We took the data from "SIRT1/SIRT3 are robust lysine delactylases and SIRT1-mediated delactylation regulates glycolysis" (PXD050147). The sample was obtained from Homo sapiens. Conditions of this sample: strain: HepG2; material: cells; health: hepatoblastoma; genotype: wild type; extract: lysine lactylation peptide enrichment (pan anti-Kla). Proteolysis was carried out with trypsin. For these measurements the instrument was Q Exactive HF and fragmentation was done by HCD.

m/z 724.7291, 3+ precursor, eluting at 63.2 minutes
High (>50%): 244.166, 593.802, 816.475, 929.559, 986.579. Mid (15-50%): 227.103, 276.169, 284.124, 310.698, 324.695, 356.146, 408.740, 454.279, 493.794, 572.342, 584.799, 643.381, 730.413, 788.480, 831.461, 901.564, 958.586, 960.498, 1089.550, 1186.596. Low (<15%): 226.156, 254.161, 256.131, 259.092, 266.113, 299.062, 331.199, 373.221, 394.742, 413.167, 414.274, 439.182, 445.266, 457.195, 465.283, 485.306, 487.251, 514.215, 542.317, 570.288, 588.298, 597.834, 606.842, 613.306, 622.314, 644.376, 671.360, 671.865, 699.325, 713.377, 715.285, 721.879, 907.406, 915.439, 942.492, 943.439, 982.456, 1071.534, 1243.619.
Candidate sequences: {"K[Lactyl]PRPPPALGPEETSASAGLPK": "85%"}
Calculated monoisotopic mass: 2171.1586 Da | Precursor error: +3.1 ppm | Matched intensity: 90% | Bonds covered: 16 of 20 | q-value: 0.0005 | Source protein: Protein SET (SET, Q01105) | Residues: 15-35 | Organism: Homo sapiens | Order not fixed by the main ion series: K1-R3, G18-L19, P20-K21
Peak annotations:
- b9, 986.579
- y2, 244.166
- b7, 816.475
- b8, 929.559
- y12++, 593.802
- y9, 831.461
- y10, 960.498
- a8, 901.564
- y8, 730.413
- PE internal, 227.103
- b7++, 408.740
- PEE internal, 356.146
- GPE internal, 284.124
- y6, 572.342
- y12, 1186.596
- y7, 643.381
- b3, 454.279
- y12-H2O++, 584.799
- y11, 1089.550
- b5++, 324.695
- b9++, 493.794
- a7, 788.480
- a9, 958.586
- b4++, 276.169
- y13, 1243.619
- y4, 414.274
- y2-H2O, 226.156
- GPEE internal, 413.167
- y5, 485.306
- PEET internal, 457.195
- b6++, 373.221
- y11-H2O, 1071.534
- b12++ 13C, 671.865
- y10-H2O, 942.492
- b8++, 465.283
- b10++, 542.317
- y13++, 622.314
- b12++, 671.360
- b11++, 606.842
- PR internal, 254.161
- b13++, 721.879
- EE internal, 259.092
- y13-H2O++, 613.306
- y8-NH3, 713.377
- b11-H2O++, 597.834
- GPE-H2O internal, 266.113